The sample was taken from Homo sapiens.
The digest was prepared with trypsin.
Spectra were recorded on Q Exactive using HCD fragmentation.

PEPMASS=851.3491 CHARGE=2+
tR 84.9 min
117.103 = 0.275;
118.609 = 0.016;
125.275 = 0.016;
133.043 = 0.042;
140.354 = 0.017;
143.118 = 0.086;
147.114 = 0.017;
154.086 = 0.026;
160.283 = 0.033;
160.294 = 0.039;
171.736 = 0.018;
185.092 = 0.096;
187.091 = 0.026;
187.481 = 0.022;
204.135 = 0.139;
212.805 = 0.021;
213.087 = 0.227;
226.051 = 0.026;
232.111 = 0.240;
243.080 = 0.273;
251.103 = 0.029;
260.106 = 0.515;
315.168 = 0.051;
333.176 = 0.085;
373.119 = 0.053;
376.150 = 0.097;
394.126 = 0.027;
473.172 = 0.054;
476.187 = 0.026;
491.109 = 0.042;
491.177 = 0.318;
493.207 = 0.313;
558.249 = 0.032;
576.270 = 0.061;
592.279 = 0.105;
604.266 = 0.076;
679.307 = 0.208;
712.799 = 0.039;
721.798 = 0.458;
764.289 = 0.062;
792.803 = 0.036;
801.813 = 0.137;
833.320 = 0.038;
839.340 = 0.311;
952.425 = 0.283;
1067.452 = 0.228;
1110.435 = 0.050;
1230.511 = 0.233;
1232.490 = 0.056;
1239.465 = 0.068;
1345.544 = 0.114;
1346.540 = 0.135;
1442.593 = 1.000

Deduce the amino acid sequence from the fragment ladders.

The precursor has m/z 851.3491 and charge 2+, which gives a neutral mass of 1700.684 Da.

Reading from the C-terminal end, the y series starts at water plus a proton (19.018):
y1 147.114: +128.096 = K
y2 204.135: +57.021 = G
y3 333.176: +129.041 = E
y4 493.207: +160.031 = C(+57.02)
y5 592.279: +99.072 = V
y6 679.307: +87.028 = S
y7 839.340: +160.033 = C(+57.02)
y8 952.425: +113.085 = L/I
y9 1067.452: +115.027 = D
y10 1230.511: +163.059 = Y
y11 1345.544: +115.033 = D
y12 1442.593: +97.049 = P
How far from the last y ion to MH+? 259.10 = possibly C(+57.02) + V, or M + Q (order not shown)

b series (read from the N-terminus; start 1.007, a proton):
b2 260.106: +259.099 = possibly C(+57.02) + V, or M + Q (order not shown)
b 1110.435: +850.329 = residues left unassigned

What the steps support is [259.099]PDYDLC(+57.02)SVC(+57.02)EGK; they leave the rest open. L is written for L/I.

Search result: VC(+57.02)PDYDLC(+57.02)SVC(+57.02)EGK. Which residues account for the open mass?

259.099 Da is VC(+57.02), whose residues add up to 259.099.
Total: 1700.684 Da calculated, 1700.684 Da from the precursor.

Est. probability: 0.99
Annotation: y(12) = 1442.593, b(2) = 260.106, y(12)²⁺ = 721.798, int. PDYD = 491.177, y(4) = 493.207, y(7) = 839.340, y(8) = 952.425, a(2) = 232.111, y(10) = 1230.511, y(9) = 1067.452, int. PD = 213.087, y(6) = 679.307, y(2) = 204.135, y(13)²⁺ = 801.813, y(11) M+1 = 1346.540, y(11) = 1345.544, y(5) = 592.279, int. PDY = 376.150, int. PD-CO = 185.092, y(3) = 333.176, int. PDYDL = 604.266, int. PDYDLC(+57.02) = 764.289, int. C(+57.02)PD = 373.119, y(3)-H2O = 315.168, b(9) = 1110.435, imm(C(cam)) = 133.043, y(12)-H2O²⁺ = 712.799, y(13)-H2O²⁺ = 792.803, int. DYD = 394.126, y(4)-NH3 = 476.187, y(1) = 147.114